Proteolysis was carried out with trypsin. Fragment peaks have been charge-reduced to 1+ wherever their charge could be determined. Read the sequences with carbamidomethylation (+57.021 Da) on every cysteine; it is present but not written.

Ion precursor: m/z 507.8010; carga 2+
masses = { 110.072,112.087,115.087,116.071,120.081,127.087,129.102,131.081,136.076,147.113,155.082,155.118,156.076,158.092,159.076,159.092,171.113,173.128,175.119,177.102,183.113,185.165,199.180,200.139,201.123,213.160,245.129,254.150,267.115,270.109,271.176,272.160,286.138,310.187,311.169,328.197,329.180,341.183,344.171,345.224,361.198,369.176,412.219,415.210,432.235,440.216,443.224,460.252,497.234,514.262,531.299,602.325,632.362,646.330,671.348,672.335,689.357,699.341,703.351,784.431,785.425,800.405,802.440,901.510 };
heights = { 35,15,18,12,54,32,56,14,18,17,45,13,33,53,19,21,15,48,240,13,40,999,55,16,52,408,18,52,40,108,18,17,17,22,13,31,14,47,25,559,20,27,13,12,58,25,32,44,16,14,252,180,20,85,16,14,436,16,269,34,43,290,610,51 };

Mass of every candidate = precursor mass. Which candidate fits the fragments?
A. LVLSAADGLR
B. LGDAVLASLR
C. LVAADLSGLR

LVLSAADGLR, labeled A.

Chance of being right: 0.99
Fragment annotation:
175.119	y1+
345.224	y3+
460.252	y4+
602.325	y6+
689.357	y7+
802.440	y8+
901.510	y9+
213.160	b2+
158.092	y1-NH3+
271.176	y2-NH3+
328.197	y3-NH3+
443.224	y4-NH3+
514.262	y5-NH3+
671.348	y7-H2O+
672.335	y7-NH3+
784.431	y8-H2O+
185.165	a2+
131.081	internal SA-CO
159.076	internal SA
171.113	internal GL
173.128	internal LS-CO
183.113	internal LS-H2O
201.123	internal LS
254.150	internal LSA-H2O
272.160	internal LSA
286.138	internal DGL
112.087	imm. R-NH3